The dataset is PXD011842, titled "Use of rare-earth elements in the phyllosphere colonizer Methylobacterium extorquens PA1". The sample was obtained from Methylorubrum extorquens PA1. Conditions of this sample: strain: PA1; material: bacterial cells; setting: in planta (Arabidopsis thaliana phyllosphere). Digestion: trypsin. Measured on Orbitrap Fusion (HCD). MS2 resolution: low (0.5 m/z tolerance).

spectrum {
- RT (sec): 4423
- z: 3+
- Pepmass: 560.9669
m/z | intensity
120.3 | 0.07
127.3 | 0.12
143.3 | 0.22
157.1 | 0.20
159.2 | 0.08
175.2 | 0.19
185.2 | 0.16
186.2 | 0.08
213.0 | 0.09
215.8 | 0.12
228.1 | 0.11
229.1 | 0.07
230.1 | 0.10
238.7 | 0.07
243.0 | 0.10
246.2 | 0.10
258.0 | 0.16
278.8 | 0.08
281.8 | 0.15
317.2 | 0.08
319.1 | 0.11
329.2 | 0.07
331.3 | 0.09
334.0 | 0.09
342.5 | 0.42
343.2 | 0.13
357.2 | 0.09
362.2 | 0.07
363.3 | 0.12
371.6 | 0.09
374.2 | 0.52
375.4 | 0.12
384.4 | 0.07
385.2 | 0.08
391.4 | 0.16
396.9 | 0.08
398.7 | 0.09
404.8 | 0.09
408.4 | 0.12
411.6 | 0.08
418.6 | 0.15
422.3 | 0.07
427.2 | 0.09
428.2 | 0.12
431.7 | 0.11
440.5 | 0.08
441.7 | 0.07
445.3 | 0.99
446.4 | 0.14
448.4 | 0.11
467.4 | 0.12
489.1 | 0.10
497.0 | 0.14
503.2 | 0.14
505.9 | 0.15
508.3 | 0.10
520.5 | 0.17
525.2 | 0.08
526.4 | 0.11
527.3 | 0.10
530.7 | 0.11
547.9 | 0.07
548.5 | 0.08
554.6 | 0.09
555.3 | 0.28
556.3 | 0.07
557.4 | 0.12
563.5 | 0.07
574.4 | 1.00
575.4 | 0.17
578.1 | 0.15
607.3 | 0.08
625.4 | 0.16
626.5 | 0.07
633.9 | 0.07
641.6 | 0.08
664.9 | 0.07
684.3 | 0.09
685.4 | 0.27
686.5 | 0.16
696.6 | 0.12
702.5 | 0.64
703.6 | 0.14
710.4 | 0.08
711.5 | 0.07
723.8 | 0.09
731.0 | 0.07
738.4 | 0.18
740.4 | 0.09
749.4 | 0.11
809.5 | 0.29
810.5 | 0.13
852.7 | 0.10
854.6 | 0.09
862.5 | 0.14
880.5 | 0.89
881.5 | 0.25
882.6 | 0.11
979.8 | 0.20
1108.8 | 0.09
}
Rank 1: SMLGHVLAAVQEAGAAR
Assignment confidence: 99%
Mods: none; Intensity explained: 48%; Precursor neutral mass: 1679.879 Da
Fragment assignments: 157.1 -> y1-H2O | 159.2 -> y3++ | 175.2 -> y1 | 246.2 -> y2 | 317.2 -> y3 | 374.2 -> y4 | 375.4 -> y4 M+1 | 445.3 -> y5 | 446.4 -> y5 M+1 | 508.3 -> b5-H2O | 554.6 -> b11++ | 555.3 -> parent-H2O+++ | 574.4 -> y6 | 575.4 -> y6 M+1 | 607.3 -> b6-H2O | 625.4 -> b6 | 626.5 -> b6 M+1 | 685.4 -> y7-NH3 | 702.5 -> y7 | 703.6 -> y7 M+1 | 738.4 -> b7 | 809.5 -> b8 | 810.5 -> b8 M+1 | 862.5 -> b9-H2O | 880.5 -> b9 | 881.5 -> b9 M+1